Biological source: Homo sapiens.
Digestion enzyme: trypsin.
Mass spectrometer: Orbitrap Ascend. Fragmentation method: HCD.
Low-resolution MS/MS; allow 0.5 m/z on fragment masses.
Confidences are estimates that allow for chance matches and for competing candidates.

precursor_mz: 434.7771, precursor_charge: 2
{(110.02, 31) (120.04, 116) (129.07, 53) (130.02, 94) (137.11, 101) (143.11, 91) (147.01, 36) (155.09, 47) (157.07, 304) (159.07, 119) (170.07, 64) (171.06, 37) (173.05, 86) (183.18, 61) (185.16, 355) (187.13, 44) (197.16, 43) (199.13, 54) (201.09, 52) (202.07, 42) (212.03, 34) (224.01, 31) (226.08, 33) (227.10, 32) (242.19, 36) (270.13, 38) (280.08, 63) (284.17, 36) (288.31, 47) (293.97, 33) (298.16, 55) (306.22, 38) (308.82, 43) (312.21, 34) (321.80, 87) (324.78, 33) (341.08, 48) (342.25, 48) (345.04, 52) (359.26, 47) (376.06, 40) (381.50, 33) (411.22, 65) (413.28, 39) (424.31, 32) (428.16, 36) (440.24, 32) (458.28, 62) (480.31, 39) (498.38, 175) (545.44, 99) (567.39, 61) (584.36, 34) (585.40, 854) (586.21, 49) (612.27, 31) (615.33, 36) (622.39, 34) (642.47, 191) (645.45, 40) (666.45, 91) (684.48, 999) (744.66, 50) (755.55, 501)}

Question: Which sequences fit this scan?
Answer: LAVSSLLR[Label:13C(6)15N(4)] (near certain)

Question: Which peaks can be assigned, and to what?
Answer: y2 at 298.16 | y4 at 498.38 | y5 at 585.40 | y6 at 684.48 | y7 at 755.55 | b5 at 458.28 | y4-H2O at 480.31 | y5-H2O at 567.39 | b5-H2O at 440.24 | a2 at 157.07 | y1 or b2 at 185.16 | b7-H2O or y6-H2O at 666.45 | y5 13C at 586.21

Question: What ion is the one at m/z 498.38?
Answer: m/z 498.38 represents y4, namely the last 4 residues (SLLR), charge 1+.

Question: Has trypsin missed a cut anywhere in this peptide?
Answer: No missed sites.